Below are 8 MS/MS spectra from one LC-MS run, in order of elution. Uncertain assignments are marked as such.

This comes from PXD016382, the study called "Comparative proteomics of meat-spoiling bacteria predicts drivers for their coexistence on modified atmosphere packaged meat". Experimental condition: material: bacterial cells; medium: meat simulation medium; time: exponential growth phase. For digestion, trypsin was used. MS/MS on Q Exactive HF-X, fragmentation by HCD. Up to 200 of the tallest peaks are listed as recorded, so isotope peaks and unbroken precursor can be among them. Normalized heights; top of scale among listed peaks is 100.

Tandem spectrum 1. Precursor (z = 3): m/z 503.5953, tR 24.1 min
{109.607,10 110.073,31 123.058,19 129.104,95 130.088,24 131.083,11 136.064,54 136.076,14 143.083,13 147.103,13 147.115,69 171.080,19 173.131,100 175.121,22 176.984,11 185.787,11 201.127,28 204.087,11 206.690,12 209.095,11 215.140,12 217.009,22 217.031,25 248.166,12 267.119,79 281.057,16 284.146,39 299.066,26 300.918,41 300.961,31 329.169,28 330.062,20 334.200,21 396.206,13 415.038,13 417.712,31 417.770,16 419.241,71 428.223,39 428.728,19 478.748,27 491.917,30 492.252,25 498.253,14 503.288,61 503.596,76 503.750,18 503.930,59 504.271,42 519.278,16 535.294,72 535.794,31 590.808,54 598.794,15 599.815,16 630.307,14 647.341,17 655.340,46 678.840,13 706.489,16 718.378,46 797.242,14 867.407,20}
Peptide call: unidentified

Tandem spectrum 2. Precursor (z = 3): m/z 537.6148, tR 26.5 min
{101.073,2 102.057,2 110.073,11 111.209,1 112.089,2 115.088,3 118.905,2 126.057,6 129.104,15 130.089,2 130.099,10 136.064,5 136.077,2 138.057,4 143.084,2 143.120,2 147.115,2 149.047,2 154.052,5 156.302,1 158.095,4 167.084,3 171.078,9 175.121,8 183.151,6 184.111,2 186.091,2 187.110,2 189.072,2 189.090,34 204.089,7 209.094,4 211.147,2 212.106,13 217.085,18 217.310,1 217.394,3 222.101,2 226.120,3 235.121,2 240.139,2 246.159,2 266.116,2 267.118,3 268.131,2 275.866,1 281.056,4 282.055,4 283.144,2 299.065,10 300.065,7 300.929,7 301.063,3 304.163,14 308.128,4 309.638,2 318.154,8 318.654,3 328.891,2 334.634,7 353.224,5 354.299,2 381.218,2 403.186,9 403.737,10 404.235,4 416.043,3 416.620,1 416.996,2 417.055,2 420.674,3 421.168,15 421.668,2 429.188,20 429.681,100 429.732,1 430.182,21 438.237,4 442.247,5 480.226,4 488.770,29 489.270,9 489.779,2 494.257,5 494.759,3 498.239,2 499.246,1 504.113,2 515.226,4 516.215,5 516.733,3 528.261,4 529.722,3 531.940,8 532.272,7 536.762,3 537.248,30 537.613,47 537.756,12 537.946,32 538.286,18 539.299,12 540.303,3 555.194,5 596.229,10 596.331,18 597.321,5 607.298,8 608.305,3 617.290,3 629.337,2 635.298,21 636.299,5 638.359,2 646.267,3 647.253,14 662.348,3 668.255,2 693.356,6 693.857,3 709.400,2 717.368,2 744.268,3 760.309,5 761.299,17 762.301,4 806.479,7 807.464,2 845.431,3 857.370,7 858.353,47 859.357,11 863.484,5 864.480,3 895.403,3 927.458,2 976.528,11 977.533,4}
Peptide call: no peptide assigned

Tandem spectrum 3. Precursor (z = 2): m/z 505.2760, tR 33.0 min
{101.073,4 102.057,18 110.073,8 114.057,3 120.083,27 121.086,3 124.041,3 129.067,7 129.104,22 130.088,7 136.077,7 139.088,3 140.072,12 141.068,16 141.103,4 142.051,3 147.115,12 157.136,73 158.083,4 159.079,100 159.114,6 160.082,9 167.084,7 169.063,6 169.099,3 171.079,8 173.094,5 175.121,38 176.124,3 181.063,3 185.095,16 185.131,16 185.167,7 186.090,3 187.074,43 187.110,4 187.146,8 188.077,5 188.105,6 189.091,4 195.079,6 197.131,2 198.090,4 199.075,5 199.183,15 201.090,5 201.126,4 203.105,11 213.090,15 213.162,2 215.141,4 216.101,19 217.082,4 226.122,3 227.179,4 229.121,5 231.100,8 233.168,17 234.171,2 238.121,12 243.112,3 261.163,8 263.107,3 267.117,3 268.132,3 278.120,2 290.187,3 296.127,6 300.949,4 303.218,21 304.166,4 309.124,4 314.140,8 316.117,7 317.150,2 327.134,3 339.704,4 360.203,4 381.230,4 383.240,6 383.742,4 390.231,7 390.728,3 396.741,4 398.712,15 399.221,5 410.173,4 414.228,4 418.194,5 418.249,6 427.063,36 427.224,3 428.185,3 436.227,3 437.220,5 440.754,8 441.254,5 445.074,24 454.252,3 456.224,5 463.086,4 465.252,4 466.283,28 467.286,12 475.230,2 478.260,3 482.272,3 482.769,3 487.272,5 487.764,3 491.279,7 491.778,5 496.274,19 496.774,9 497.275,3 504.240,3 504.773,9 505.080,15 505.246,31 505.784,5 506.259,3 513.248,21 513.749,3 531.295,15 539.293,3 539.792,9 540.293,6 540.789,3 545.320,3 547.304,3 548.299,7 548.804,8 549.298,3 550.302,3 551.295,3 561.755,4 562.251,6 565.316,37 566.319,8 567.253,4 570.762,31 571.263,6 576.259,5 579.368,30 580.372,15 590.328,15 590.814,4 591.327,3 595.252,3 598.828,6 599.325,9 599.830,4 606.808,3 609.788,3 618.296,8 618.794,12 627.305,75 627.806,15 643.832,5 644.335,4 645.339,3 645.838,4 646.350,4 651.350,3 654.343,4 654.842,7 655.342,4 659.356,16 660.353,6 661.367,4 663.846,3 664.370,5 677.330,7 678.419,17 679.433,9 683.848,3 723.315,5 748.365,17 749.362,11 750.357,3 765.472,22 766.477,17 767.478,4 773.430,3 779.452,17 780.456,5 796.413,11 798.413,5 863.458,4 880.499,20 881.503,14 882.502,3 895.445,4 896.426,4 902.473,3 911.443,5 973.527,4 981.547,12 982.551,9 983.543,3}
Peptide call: ETTLFDRK
Confidence in the match: 90%
Backbone bonds with an ion: 7 of 7
Peak identities: 102.057 a1; 120.083 immonium F; 121.086 immonium F M+1; 129.104 y1-18; 130.088 y1-17; 147.115 y1; 203.105 a2; 213.090 b2-18; 231.100 b2; 303.218 y2; 314.140 b3-18; 339.704 y5^2; 390.231 y6^2; 418.249 y3; 427.224 b4-18; 440.754 y7^2; 441.254 y7^2 M+1; 496.274 prec-18^2; 496.774 prec-18^2 M+1; 497.275 prec-18^2 M+2; 547.304 y4-18; 565.316 y4; 566.319 y4 M+1; 779.452 y6; 780.456 y6 M+1; 880.499 y7; 881.503 y7 M+1; 882.502 y7 M+2
Probably co-isolated: DAETNTDSVIYKR (3+), giving 175.121 y1; 187.074 b2; 316.117 b3; 466.283 y3; 579.368 y4; 765.472 y6; 981.547 y8

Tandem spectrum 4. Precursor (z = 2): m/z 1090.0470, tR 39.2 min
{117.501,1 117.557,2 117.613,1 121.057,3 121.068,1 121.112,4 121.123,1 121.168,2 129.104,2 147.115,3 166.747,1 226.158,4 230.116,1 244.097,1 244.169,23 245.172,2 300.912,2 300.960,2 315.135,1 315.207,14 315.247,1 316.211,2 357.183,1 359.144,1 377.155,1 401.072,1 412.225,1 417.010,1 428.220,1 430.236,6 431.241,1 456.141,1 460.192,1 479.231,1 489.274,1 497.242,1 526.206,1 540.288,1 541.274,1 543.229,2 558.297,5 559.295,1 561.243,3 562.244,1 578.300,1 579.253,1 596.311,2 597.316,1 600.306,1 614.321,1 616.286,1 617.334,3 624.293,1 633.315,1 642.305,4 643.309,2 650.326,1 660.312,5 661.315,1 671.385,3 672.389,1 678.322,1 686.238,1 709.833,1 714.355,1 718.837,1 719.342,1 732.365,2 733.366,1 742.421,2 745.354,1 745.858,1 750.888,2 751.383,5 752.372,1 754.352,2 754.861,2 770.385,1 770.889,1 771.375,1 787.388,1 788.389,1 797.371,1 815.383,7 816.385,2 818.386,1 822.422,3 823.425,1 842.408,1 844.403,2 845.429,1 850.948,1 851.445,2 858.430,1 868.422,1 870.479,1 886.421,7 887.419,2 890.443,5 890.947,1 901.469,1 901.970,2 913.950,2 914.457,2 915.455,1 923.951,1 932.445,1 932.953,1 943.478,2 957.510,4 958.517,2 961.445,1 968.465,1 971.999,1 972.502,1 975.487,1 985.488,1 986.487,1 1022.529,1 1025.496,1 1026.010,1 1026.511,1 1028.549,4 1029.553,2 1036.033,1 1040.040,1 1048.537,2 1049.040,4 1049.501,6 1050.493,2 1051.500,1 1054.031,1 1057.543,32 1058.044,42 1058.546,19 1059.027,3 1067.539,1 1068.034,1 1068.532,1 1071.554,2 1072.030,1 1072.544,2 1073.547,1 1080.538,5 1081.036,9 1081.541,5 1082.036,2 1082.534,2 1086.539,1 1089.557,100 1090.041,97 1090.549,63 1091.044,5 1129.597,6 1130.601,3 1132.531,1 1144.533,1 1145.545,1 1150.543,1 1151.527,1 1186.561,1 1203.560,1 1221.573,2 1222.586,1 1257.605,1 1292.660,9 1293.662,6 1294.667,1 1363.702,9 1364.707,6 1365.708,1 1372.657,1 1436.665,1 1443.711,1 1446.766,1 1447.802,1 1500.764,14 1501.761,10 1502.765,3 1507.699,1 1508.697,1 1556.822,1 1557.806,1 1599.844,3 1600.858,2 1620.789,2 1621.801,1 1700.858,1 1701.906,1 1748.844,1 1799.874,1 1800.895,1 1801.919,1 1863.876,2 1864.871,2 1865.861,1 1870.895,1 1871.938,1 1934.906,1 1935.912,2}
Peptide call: unassigned

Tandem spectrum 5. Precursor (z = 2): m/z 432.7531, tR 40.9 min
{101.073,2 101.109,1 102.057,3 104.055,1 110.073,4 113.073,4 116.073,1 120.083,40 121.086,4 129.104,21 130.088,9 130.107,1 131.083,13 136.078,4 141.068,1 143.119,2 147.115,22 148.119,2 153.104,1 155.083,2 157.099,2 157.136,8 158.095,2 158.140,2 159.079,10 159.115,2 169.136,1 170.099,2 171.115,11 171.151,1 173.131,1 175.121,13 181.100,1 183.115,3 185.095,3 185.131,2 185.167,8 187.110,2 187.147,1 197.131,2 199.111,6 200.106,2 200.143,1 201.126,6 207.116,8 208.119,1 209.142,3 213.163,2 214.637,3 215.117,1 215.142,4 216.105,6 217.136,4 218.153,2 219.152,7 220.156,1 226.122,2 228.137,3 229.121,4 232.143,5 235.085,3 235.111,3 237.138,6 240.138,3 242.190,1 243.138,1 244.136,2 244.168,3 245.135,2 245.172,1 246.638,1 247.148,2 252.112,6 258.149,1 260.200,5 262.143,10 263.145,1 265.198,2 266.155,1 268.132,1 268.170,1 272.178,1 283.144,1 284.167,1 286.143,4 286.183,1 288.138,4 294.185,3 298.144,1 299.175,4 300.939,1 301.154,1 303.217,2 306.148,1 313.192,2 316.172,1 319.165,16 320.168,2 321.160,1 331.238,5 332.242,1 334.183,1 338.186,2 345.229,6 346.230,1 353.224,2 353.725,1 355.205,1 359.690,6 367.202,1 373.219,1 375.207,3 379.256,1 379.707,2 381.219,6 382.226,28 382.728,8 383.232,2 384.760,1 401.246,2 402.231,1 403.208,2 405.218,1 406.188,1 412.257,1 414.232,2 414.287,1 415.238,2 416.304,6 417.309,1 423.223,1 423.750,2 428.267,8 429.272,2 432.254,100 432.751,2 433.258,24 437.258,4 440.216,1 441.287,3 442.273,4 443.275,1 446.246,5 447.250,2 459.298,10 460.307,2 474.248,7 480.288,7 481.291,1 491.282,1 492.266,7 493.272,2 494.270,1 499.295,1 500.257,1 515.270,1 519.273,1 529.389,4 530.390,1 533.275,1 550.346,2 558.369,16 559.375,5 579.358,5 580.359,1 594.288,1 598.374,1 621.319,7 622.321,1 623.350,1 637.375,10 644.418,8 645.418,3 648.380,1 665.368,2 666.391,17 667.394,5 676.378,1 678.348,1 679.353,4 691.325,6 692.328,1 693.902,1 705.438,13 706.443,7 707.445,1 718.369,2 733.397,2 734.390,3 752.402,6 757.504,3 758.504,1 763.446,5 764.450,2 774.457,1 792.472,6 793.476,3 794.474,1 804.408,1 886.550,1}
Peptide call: TINLEFK
Confidence in the match: 65%
Alternative assignments: other (35%)
Peak identities: 101.109 immonium K; 102.057 immonium E; 120.083 immonium F; 121.086 immonium F M+1; 129.104 y1-18; 130.088 y1-17; 130.107 y1-18 M+1; 147.115 y1; 148.119 y1 M+1; 187.147 a2; 197.131 b2-18; 215.142 b2; 294.185 y2; 373.219 y6-18^2; 382.226 y6^2; 382.728 y6^2 M+1; 383.232 y6^2 M+2; 405.218 y3-18; 423.750 prec-18^2; 432.751 prec^2; 442.273 b4; 443.275 b4 M+1; 763.446 y6; 764.450 y6 M+1
Probably co-isolated: VLEKNEQELDILKR (4+), giving 175.121 y1; 213.163 b2; 303.217 y2; 416.304 y3; 529.389 y4; 644.418 y5; 757.504 y6; 886.550 y7

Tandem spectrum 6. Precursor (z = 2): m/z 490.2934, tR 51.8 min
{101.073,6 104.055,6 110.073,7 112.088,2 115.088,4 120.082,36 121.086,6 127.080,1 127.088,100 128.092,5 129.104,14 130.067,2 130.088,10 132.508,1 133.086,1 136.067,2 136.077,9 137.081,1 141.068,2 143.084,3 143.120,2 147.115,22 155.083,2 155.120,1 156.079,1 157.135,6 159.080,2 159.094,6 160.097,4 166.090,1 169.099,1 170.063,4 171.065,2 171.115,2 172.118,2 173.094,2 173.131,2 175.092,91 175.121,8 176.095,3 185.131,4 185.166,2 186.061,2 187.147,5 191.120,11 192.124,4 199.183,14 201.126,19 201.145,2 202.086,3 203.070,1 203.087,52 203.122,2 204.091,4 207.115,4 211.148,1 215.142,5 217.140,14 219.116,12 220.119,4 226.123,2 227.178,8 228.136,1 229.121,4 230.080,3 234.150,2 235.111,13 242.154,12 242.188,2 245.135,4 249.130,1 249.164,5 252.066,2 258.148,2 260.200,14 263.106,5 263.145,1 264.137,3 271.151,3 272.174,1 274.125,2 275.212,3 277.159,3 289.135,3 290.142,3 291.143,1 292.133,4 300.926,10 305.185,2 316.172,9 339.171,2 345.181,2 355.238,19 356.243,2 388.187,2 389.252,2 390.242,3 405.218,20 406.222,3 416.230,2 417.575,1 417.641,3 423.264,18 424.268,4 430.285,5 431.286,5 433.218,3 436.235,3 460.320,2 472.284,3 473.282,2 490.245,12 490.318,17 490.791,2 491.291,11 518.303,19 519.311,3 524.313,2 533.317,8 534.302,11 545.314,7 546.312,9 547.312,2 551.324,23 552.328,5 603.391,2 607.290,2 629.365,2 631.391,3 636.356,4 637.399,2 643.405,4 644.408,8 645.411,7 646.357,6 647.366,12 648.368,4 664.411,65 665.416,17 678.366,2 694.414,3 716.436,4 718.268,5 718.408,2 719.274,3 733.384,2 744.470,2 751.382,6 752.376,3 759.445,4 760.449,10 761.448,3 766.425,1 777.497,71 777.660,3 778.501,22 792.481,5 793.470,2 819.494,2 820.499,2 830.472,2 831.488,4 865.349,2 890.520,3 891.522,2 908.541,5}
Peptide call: AMIFEKLK
Confidence in the match: 55%
Alternative assignments: other (45%)
Peak identities: 104.055 immonium M; 120.082 immonium F; 121.086 immonium F M+1; 129.104 y1-18; 130.088 y1-17; 147.115 y1; 175.092 a2; 176.095 a2 M+1; 203.087 b2; 204.091 b2 M+1; 217.140 internal MI-28; 242.188 y2-18; 245.135 internal MI; 258.148 internal EK; 260.200 y2; 316.172 b3; 389.252 y6^2; 405.218 internal FEK; 406.222 internal FEK M+1; 518.303 internal IFEK; 519.311 internal IFEK M+1; 664.411 y5; 665.416 y5 M+1; 777.497 y6; 778.501 y6 M+1; 908.541 y7

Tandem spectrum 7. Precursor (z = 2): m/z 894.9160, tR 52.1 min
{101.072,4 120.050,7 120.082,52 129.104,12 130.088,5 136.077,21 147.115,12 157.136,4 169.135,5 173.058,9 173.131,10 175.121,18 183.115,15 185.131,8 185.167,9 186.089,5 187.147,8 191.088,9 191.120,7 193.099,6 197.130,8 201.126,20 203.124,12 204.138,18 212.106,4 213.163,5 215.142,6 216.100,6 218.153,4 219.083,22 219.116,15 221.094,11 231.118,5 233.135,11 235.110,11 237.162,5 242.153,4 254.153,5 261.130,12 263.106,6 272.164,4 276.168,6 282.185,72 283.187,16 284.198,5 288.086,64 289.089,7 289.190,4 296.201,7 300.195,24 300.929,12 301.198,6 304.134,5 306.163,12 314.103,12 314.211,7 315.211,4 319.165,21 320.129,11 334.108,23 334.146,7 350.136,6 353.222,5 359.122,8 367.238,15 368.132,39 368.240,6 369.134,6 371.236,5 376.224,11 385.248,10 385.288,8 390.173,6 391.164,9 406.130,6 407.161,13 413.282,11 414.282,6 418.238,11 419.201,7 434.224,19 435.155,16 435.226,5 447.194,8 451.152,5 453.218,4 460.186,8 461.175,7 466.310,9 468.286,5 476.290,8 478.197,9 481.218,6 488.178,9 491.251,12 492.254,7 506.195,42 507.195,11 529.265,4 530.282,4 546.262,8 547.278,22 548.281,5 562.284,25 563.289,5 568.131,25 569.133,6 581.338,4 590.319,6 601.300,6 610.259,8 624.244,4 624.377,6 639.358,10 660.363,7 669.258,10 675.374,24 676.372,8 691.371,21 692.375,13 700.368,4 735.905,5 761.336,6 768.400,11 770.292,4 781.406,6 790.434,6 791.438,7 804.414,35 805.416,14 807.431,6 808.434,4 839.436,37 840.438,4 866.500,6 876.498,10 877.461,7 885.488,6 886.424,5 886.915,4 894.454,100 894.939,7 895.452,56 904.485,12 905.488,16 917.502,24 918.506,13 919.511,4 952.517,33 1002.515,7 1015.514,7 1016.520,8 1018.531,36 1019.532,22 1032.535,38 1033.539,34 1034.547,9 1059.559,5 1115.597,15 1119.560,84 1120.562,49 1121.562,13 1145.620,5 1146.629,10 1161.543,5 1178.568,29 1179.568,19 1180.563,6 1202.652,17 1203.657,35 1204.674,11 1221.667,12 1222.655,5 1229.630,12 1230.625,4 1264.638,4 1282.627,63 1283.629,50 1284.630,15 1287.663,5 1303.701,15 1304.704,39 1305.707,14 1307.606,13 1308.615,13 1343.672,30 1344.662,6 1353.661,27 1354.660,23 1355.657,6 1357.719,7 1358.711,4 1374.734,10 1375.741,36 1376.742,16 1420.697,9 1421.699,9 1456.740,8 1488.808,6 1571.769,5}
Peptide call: unknown

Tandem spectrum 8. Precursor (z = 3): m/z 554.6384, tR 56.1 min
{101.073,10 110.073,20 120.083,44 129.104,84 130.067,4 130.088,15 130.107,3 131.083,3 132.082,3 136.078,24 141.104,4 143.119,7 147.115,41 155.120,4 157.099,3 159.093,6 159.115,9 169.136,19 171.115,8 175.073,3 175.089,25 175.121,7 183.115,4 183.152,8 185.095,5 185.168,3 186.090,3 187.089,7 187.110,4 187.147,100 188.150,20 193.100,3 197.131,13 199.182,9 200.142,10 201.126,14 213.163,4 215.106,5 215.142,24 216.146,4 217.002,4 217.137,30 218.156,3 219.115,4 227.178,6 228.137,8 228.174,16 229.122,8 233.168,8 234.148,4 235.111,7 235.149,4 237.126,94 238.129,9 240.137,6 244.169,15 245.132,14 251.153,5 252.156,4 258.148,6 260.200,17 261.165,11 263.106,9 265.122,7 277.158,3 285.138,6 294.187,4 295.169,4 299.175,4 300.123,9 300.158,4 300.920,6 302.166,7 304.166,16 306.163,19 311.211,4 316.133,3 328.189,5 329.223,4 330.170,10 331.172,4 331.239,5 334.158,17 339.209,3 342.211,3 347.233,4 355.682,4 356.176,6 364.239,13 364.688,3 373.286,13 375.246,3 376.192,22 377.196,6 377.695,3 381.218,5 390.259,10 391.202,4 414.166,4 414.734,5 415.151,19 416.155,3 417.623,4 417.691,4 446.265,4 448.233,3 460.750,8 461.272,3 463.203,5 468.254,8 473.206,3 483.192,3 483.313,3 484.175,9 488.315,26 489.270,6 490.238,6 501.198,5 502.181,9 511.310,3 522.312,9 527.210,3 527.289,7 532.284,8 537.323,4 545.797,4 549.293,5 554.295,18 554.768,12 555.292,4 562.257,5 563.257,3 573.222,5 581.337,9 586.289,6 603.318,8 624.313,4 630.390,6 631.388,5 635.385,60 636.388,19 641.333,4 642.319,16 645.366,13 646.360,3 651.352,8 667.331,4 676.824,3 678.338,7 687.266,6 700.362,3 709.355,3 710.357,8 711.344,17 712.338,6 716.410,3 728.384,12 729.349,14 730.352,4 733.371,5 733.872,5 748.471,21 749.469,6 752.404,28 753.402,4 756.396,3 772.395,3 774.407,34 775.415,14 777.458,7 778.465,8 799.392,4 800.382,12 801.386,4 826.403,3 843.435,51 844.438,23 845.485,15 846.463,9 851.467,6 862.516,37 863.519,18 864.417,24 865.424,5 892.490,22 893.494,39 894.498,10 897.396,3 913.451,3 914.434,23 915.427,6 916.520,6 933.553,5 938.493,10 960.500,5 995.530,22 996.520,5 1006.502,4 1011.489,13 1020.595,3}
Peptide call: no reliable match